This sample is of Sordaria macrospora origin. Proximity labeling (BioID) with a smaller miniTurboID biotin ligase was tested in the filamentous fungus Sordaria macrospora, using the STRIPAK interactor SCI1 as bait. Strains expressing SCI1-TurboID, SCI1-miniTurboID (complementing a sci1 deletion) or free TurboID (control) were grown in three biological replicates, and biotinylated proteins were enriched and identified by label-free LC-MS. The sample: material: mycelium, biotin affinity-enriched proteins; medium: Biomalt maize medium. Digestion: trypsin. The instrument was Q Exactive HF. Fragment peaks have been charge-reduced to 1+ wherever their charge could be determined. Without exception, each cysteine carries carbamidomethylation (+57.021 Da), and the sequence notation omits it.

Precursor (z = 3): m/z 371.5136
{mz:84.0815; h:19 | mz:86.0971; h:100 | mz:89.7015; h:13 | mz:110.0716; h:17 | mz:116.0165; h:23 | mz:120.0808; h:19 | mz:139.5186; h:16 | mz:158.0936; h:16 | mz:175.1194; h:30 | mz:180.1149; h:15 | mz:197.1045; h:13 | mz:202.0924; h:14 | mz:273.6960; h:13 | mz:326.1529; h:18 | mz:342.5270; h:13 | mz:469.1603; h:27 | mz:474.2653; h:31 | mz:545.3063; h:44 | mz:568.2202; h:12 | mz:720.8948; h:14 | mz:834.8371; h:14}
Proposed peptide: HGNCVALGER (confidence 0.90)
Mods: only the fixed ones
Molecular formula: C44H73N17O15S
Monoisotopic mass: 1111.5193 Da
Intensity explained: 58%
Cleavages seen: 4 of 9
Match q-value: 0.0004
Source protein: Uncharacterized protein (SMACR_01282, A0A8S8ZXI4)
Taxon: Sordaria macrospora
Order taken from the database: H1-C4, L7-E9
Fragment matches:
mz,ion
86.0971,imm(L/I)
110.0716,imm(H)
158.0936,y(1)-17
175.1194,y(1)
469.1603,b(4)
474.2653,y(4)
545.3063,y(5)
568.2202,b(5)